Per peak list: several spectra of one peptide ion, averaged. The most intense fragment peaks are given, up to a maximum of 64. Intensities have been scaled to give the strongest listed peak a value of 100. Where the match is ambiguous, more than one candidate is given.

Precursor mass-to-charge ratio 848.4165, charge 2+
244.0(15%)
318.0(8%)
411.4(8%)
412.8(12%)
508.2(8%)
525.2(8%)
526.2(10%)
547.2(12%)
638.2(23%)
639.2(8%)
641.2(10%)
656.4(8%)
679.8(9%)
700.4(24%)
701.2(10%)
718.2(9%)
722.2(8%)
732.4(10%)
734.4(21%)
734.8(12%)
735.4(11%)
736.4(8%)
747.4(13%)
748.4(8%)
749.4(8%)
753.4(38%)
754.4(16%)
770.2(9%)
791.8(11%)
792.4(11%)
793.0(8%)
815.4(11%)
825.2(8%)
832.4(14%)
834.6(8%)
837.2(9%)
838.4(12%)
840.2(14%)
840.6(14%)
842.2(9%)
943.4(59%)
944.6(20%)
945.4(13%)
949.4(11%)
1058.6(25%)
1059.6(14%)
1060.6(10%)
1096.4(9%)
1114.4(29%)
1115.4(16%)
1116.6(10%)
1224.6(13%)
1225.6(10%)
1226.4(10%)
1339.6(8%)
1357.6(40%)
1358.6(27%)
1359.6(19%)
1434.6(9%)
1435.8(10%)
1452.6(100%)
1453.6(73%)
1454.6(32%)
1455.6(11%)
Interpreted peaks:
m/z 244.0: y_2 +PK
m/z 547.2: y_5 +MGD
m/z 747.4: y_7 +SL
m/z 943.4: y_9 +PV
m/z 1058.6: y_10 +D
m/z 1357.6: y_13 +PSD
m/z 791.8: y_15++ +PQ
m/z 638.2: b_6
m/z 753.4: b_7 +D
m/z 949.4: b_9 +PV
m/z 1452.6: b_14
m/z 1339.6: y_13-H2O
m/z 832.4: b_8-H2O
m/z 1434.6: b_14-H2O
m/z 639.2: b_6 isotope
m/z 748.4: y_7 isotope
m/z 754.4: b_7 isotope
m/z 944.6: y_9 isotope
m/z 1059.6: y_10 isotope
m/z 1358.6: y_13 isotope
m/z 1453.6: b_14 isotope
Top hit: LPQPSDDPVSLMGDPK
How sure: probable
Modified residues: none
Chemical formula: C73H118N18O26S
Theoretical neutral mass: 1694.8185 Da
Intensity explained: 52%
Order taken from the database: P2-Q3, P4-D6, P8-V9, S10-L11, M12-D14, P15-K16

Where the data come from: Sample organism: Danio rerio. Fragment ions were generated by CID. Fragment m/z values are accurate only to about 0.5.